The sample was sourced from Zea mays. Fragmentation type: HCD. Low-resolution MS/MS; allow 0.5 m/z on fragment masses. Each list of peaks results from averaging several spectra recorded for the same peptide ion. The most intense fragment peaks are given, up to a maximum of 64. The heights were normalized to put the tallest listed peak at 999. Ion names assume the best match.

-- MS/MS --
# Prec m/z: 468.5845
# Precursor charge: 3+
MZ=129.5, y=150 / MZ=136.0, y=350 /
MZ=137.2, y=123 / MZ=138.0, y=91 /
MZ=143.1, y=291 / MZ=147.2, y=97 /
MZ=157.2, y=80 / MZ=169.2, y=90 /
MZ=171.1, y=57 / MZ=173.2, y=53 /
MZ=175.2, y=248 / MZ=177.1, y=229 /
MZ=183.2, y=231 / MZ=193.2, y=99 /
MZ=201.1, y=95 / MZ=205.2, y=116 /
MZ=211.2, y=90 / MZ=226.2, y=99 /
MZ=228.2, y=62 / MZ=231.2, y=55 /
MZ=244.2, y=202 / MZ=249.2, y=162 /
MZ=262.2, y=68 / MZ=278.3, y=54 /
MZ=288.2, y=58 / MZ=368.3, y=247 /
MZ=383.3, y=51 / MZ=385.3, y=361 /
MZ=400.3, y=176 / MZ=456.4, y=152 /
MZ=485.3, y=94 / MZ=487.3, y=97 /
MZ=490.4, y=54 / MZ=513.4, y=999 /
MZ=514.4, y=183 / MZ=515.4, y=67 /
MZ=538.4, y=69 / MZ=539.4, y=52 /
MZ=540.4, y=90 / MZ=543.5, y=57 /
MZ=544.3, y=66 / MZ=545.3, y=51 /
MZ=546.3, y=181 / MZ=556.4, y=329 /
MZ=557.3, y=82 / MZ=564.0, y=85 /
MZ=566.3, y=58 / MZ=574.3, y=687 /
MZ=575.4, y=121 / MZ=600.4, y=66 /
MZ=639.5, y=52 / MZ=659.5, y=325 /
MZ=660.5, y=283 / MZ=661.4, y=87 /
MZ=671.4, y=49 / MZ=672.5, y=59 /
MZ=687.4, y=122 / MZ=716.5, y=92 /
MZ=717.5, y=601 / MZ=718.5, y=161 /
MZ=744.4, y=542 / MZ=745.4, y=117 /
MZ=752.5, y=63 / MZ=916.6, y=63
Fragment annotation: y1 at 175.2; y2 at 288.2; y3 at 385.3; y3²⁺ at 193.2; y4 at 456.4; y5 at 513.4; y7 at 717.5; b2²⁺ at 143.1; b3 at 400.3; b4 at 487.3; b4²⁺ at 244.2; b5 at 574.3; b6 at 687.4; b7 at 744.4; y1-H2O at 157.2; y3-NH3 at 368.3; b3-NH3 at 383.3; b5-H2O at 556.4; a5 at 546.3; y5+i at 514.4; b5+i at 575.4; y7+i at 718.5; b7+i at 745.4
Ranking: {"RQDSSIGFGAPIR": "very strong"}
Molecular formula: C60H98N20O19
Cleavages seen: 11 of 12
Order not shown by the fragments: R1-Q2